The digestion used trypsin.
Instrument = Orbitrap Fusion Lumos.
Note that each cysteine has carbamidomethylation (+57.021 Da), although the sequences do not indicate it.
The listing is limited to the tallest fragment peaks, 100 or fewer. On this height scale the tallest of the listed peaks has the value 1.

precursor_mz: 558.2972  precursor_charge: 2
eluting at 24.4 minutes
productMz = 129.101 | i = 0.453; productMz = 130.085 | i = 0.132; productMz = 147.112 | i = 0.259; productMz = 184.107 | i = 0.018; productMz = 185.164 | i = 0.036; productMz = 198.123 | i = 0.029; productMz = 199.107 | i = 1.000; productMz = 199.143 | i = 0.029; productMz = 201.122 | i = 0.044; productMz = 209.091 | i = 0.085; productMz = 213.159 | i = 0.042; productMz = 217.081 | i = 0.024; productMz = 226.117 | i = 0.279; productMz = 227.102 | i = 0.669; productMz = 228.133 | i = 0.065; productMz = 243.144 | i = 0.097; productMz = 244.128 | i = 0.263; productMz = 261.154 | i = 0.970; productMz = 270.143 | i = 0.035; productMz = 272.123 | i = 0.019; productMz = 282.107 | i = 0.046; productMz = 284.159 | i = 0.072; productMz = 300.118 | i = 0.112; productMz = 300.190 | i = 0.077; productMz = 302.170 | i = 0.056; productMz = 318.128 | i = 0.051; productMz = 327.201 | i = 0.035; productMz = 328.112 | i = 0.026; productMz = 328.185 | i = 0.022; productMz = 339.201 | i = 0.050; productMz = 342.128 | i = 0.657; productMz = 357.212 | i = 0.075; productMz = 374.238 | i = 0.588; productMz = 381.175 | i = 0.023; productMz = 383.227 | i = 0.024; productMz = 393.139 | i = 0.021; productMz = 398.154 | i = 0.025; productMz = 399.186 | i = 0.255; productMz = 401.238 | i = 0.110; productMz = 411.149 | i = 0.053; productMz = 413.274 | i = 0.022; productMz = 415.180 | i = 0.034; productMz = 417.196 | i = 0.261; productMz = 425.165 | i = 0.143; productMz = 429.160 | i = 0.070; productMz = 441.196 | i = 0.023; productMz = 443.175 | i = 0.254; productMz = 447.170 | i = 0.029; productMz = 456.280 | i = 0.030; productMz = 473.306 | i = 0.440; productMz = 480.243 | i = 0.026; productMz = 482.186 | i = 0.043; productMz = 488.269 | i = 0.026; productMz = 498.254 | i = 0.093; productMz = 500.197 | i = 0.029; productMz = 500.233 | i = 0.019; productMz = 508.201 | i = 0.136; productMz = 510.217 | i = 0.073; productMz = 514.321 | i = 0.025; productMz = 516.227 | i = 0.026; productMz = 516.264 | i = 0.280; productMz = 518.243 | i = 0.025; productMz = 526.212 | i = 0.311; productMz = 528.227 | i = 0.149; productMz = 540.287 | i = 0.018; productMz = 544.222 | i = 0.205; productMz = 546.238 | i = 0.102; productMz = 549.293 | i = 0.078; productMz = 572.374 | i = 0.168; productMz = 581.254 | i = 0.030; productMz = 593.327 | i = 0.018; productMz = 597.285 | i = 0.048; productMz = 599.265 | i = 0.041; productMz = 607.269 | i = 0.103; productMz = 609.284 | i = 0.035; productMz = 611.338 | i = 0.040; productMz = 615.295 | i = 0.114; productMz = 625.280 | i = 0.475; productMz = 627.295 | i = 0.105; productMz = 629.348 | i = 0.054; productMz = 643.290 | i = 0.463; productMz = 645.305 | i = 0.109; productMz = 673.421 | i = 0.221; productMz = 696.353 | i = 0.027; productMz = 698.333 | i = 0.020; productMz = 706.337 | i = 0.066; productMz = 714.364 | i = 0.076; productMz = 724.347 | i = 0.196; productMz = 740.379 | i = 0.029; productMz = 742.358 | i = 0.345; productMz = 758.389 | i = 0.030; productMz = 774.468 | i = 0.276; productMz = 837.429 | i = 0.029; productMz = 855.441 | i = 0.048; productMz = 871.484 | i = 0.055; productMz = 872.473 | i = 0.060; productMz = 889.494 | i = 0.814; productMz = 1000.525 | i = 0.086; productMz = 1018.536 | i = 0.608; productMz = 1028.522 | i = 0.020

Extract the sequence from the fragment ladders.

The 2+ precursor at m/z 558.2972 corresponds to a neutral mass of 1114.580 Da.

The y ladder begins at 19.018 (water plus a proton) and is read from the C-terminus:
y1 147.112: +128.094 = K
y2 261.154: +114.042 = N
y3 374.238: +113.084 = L/I
y4 473.306: +99.068 = V
y5 572.374: +99.068 = V
y6 673.421: +101.047 = T
y7 774.468: +101.047 = T
y8 889.494: +115.026 = D
y9 1018.536: +129.042 = E
How far from the last y ion to MH+? 97.05 = P

Series: b; read from: N-terminus; start: a proton (1.007):
b2 227.102: +226.095 = a gap (could be E + P, in either order)
b3 342.128: +115.026 = D
b4 443.175: +101.047 = T
b5 544.222: +101.047 = T
b6 643.290: +99.068 = V
b7 742.358: +99.068 = V
b8 855.441: +113.083 = L/I
Last b -> MH+ - H2O (whole peptide): 242.14 = a gap (could be E + L/I, or K + N, in either order)

The assignment is PEDTTVVINK, and calculation gives its mass as 1114.587 Da. The steps do not tell L from I, so the letters chosen there are not shown by the ladders.

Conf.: 0.99
Fragment ions: 147.112: y1, 261.154: y2, 374.238: y3, 473.306: y4, 572.374: y5, 673.421: y6, 774.468: y7, 889.494: y8, 1018.536: y9, 227.102: b2, 342.128: b3, 443.175: b4, 544.222: b5, 643.290: b6, 742.358: b7, 855.441: b8, 129.101: y1-H2O, 130.085: y1-NH3, 243.144: y2-H2O, 244.128: y2-NH3, 357.212: y3-NH3, 456.280: y4-NH3, 871.484: y8-H2O, 872.473: y8-NH3, 1000.525: y9-H2O, 209.091: b2-H2O, 425.165: b4-H2O, 526.212: b5-H2O, 625.280: b6-H2O, 724.347: b7-H2O, 837.429: b8-H2O, 199.107: a2, 415.180: a4, 516.227: a5, 615.295: a6, 714.364: a7, 549.293: precursor-H2O^2, 185.164: internal VI-CO, 199.143: internal VV, 201.122: internal TV, 213.159: internal VI, 217.081: internal DT, 228.133: internal IN, 284.159: internal TTV-H2O, 300.118: internal DTT-H2O, 300.190: internal TVV, 302.170: internal TTV, 318.128: internal DTT, 327.201: internal VIN, 401.238: internal TTVV, 413.274: internal TVVI, 417.196: internal DTTV, 447.170: internal EDTT